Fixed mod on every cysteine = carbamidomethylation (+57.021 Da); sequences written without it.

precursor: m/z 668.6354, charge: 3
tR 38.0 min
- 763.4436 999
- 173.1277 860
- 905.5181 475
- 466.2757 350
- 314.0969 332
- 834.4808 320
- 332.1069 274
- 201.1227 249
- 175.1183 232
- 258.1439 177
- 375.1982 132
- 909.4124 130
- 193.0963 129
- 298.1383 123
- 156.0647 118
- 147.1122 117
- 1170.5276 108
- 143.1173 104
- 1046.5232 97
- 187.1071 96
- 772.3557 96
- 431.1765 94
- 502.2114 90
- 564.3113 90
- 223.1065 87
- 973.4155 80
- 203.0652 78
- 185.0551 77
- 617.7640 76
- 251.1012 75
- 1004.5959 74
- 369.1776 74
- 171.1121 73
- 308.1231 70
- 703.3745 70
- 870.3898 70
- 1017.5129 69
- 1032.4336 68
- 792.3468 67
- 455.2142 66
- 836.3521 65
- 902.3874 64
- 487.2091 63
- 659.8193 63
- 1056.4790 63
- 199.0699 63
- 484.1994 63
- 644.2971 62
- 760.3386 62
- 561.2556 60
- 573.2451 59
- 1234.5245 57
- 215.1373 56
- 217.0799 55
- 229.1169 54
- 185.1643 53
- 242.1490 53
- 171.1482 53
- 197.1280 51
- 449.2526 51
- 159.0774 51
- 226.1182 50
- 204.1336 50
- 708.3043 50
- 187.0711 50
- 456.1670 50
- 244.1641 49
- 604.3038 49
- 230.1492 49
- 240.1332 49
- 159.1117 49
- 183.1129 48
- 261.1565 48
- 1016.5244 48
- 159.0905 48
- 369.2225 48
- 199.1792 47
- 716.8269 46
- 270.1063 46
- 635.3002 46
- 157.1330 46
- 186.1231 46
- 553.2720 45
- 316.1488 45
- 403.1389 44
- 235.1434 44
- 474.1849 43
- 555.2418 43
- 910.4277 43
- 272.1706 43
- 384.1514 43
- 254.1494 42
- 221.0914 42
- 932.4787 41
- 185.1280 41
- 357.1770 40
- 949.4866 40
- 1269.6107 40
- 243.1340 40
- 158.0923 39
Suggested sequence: SLGYSYVNFHQM[Oxidation]ADAER, 99%
Modifications: oxidation on M12 | Chemical formula: C87H126N24O29S | Calculated monoisotopic mass: 2002.8843 Da | Matched intensity: 30% | Bonds covered: 9 of 16 | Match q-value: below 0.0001 | Protein: RRM domain-containing protein (PTTT1_LOCUS36835, A0A8J9T1G1) | Protein positions: 79-95 | Precursor neutral mass: 2002.884 Da | Residues the ladder does not order: S1-L2, S5-V7, N8-F9, Q11-M12, A13-D14, A15-E16
Annotation: y1-NH3 at 158.0923, a2 at 173.1277, y1 at 175.1183, b2-H2O at 183.1129, b2 at 201.1227, a3 at 230.1492, b3-H2O at 240.1332, b3 at 258.1439, internal GYS at 308.1231, y3 at 375.1982, y8-CH4SO 2+ at 455.2142, y8 2+ at 487.2091, y5 at 561.2556, y10 2+ at 617.7640, y6-CH4SO at 644.2971, y7-CH4SO at 772.3557, y13 2+ at 792.3468, y7 at 836.3521, y15-CH4SO 2+ at 870.3898, y15 2+ at 902.3874, y8-CH4SO at 909.4124, y8 at 973.4155, y9-CH4SO at 1056.4790, y10-CH4SO at 1170.5276, y10 at 1234.5245
Likely co-fragmented peptide: DSEVAAPSLPPPR, 2+, precursor 668.35. Ions: b2 at 203.0652, y2 at 272.1706, b3 at 332.1069, y3 at 369.2225, b4 at 431.1765, y4 at 466.2757, b5 at 502.2114, b6 at 573.2451, y7 at 763.4436, y8 at 834.4808, y9 at 905.5181

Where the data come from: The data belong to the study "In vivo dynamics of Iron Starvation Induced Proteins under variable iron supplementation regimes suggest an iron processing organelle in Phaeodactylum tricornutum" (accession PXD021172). Species: Phaeodactylum tricornutum. Conditions of this sample: material: cells. The proteins underwent trypsin digestion. Acquisition was done on Q Exactive Plus.